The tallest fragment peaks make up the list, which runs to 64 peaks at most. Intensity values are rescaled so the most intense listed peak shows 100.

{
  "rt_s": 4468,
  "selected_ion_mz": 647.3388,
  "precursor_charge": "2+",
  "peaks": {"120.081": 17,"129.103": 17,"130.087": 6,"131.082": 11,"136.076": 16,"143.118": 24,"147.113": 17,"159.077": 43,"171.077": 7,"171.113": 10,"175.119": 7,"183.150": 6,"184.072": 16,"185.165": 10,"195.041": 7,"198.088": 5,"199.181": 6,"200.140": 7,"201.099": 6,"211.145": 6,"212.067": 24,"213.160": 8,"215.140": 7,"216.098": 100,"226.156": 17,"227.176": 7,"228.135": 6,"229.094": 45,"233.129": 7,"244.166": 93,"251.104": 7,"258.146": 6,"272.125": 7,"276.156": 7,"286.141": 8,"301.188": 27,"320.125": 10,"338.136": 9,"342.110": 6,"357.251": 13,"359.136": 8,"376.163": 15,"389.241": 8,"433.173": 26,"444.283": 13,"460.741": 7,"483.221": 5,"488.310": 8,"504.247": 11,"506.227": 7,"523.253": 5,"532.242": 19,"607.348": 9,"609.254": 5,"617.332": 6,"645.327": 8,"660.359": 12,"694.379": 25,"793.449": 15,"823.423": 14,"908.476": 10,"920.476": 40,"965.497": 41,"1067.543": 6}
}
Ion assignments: y1 +K 147.113 | y2 +P 244.166 | y3 +L 357.251 | y4 +S 444.283 | y5 +Y 607.348 | y6 +S 694.379 | y7 +V 793.449 | y8 +D 908.476 | y9 +G 965.497 | b2 +TG 159.077 | b3 +G 216.098 | y1-H2O 129.103 | y1-NH3 130.087 | y2-H2O 226.156 | b3-H2O 198.088 | b6-H2O 483.221 | a2 131.082 | int GL-CO 143.118 | int GL 171.113 | int LP-CO 183.150 | int LP 211.145 | int GGL 228.135 | int SY 251.104 | int GDV 272.125 | int LGD 286.141 | int SYS-H2O 320.125 | int SYS 338.136 | immonium Y 136.076
Best candidate: TGGLGDVSYSLPK (firm)
Calculated mass: 1292.6612 Da
Mass error: +1.4 ppm
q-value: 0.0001
Protein's organism: Fusobacterium nucleatum
Measured neutral mass: 1292.663 Da
Another precursor seems to contribute: NNFPYGDVIEK, 2+, precursor 648.32. Ions: b2 229.094 | y2 276.156 | b3 376.163 | y3 389.241 | y4 488.310 | y6 660.359 | y7 823.423 | y8 920.476 | y9 1067.543

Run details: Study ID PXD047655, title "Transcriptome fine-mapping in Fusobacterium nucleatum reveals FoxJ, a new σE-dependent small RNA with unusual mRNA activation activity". Sample: Fusobacterium nucleatum subsp. nucleatum ATCC 23726. The study maps transcript 5' and 3' ends in Fusobacterium nucleatum and characterises FoxJ, a sigma E-dependent small RNA. Proteomics compared cells overexpressing FoxJ from a plasmid with empty-plasmid controls, by analysis of an excised SDS gel band and by label-free total proteome analysis. Sample conditions: strain: ATCC 23726; material: cells; genome: NZ_CP028109.1. Digestion: trypsin. Instrument = Orbitrap Fusion; fragmentation = HCD.